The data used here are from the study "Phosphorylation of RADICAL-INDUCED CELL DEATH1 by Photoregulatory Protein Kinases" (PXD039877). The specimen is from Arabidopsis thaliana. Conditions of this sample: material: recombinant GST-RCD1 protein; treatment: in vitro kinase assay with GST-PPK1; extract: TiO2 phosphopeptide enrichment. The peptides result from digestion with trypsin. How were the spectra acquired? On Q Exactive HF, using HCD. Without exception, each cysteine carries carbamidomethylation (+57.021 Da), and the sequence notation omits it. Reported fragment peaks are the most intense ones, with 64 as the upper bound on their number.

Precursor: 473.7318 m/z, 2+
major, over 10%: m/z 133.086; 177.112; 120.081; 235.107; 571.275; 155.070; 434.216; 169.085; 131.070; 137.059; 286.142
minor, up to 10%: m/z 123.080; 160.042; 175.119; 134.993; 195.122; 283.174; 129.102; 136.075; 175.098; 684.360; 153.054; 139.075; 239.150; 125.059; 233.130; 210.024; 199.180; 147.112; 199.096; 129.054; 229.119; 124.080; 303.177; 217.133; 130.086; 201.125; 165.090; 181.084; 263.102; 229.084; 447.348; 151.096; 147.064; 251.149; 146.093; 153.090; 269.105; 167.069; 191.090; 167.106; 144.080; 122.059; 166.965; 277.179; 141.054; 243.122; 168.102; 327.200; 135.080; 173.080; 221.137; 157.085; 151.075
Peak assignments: imm(F) at 120.08 | a2 at 235.11 | y4 at 571.28 | y3 at 434.22 | y4²⁺ at 286.14 | y1 at 175.12 | y5 at 684.36 | y2 at 303.18 | b2 at 263.10
Sequences that fit:
- DFLHMQR: 98%
Modified residues: none | Mass error: -0.0 ppm | Matched intensity: 20% | Bond coverage: 5 of 6 | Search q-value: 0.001 | Peptide ends: one end was not made by the enzyme | Residues whose order the peaks leave open: D1-F2